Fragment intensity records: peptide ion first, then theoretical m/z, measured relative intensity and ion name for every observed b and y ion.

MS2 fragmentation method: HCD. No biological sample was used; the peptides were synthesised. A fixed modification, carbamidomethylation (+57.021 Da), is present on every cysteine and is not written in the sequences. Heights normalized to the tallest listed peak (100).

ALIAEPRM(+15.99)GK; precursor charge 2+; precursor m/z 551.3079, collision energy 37
147.113 3 y1
185.128 100 b2
204.134 2 y2
298.213 26 b3
302.665 10 y5^2+
351.170 2 y3
367.187 4 y6^2+
369.250 5 b4
402.705 13 y7^2+
459.247 19 y8^2+
507.271 2 y4
515.789 3 y9^2+
604.324 76 y5
733.366 17 y6
804.403 56 y7
917.487 18 y8

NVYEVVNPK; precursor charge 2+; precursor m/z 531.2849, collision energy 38
147.113 14 y1
214.119 40 b2
244.166 100 y2
358.208 55 y3
377.182 9 b3
457.277 25 y4
506.225 8 b4
556.345 28 y5
605.293 6 b5
685.388 29 y6
848.451 37 y7

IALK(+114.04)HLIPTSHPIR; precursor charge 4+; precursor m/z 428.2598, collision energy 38
175.119 26 y1
185.128 14 b2
193.132 7 y3^2+
261.661 9 y4^2+
288.203 9 y2
305.177 4 y5^2+
339.208 3 b5^2+
355.701 4 y6^2+
385.256 100 y3
390.896 3 y10^3+
404.227 27 y7^2+
460.769 2 y8^2+
522.315 19 y4
585.841 3 y10^2+
609.347 37 y5
677.409 17 b5
710.394 31 y6
790.493 11 b6
807.447 87 y7
920.531 15 y8
1033.615 8 y9

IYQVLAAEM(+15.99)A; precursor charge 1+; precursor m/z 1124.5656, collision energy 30
237.090 24 y2
277.155 14 b2
366.133 10 y3
405.213 100 b3
437.170 7 y4
504.282 48 b4
508.207 7 y5
617.366 15 b5
621.291 12 y6
688.403 15 b6
759.440 9 b7
888.483 9 b8

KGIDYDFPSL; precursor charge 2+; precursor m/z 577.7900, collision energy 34
132.102 16 y1
186.124 1 b2
219.134 10 y2
299.208 5 b3
316.187 39 y3
414.235 10 b4
463.255 2 y4
577.298 13 b5
692.325 47 b6
839.393 100 b7
1023.478 10 b9

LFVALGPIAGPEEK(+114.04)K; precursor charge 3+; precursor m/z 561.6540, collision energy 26
147.113 9 y1
261.160 61 b2
360.228 11 b3
372.698 23 y5^2+
389.251 8 y2
401.209 12 y6^2+
431.265 9 b4
436.727 11 y7^2+
518.293 6 y3
541.796 23 y9^2+
544.349 5 b5
570.306 49 y10^2+
601.371 14 b6
626.848 38 y11^2+
647.336 3 y4
662.367 48 y12^2+
698.424 7 b7
711.901 100 y13^2+
744.389 23 y5
785.435 16 y14^2+
801.410 44 y6
811.508 6 b8
872.447 31 y7
985.531 5 y8
1082.584 9 y9
1139.605 7 y10

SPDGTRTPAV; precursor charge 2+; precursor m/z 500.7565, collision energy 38
118.086 9 y1
185.092 27 b2
189.123 2 y2
286.176 15 y3
300.119 7 b3
307.648 1 b6^2+
358.172 4 b7^2+
387.224 4 y4
442.217 1 b9^2+
457.241 15 y9^2+
543.325 6 y5
614.289 5 b6
644.373 9 y6
701.394 87 y7
715.337 7 b7
816.421 100 y8
883.427 5 b9
913.474 5 y9

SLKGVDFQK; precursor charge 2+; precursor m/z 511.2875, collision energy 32
147.113 14 y1
201.123 13 b2
386.240 5 b4
411.229 54 y7^2+
422.240 15 y3
467.771 5 y8^2+
485.308 7 b5
537.267 12 y4
600.335 11 b6
636.335 8 y5
693.357 100 y6
747.404 9 b7
821.452 61 y7

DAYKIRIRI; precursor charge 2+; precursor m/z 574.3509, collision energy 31
187.071 5 b2
288.203 4 y2
399.787 4 y6^2+
401.287 4 y3
481.319 6 y7^2+
508.804 24 b8^2+
516.837 100 y8^2+
591.314 4 b5
670.472 2 y5
747.415 6 b6

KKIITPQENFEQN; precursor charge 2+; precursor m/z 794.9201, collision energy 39
133.061 91 y1
257.197 78 b2
261.119 51 y2
341.237 4 b6^2+
370.281 76 b3
390.162 4 y3
405.266 7 b7^2+
469.787 6 b8^2+
483.365 57 b4
526.809 13 b9^2+
584.413 100 b5
600.343 4 b10^2+
681.466 4 b6
809.524 10 b7
938.567 13 b8
1005.427 4 y8
1052.610 24 b9
1199.678 4 b10

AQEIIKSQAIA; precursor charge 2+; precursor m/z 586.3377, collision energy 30
200.103 100 b2
203.139 28 y2
329.146 58 b3
442.230 43 b4
449.753 9 b8^2+
485.272 13 b9^2+
541.814 8 b10^2+
555.314 22 b5
617.362 24 y6
730.446 30 y7
770.441 32 b7
843.530 17 y8
898.499 10 b8
969.536 69 b9
972.572 39 y9

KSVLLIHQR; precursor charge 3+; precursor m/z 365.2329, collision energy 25
175.119 10 y1
216.134 1 b2
220.622 37 y3^2+
277.164 15 y4^2+
303.178 32 y2
315.203 2 b3
333.706 17 y5^2+
390.248 44 y6^2+
396.261 1 b7^2+
428.287 11 b4
439.782 16 y7^2+
440.236 100 y3
483.298 61 y8^2+
541.371 19 b5
553.320 62 y4
654.455 4 b6
666.405 47 y5
779.489 35 y6

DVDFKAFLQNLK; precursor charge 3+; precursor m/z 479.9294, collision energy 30
147.113 18 y1
215.103 35 b2
260.197 9 y2
330.130 6 b3
374.240 18 y3
481.295 56 y8^2+
502.298 24 y4
554.829 47 y9^2+
612.343 100 y10^2+
615.382 35 y5
676.330 6 b6
762.451 53 y6
823.398 3 b7
833.488 94 y7
961.583 15 y8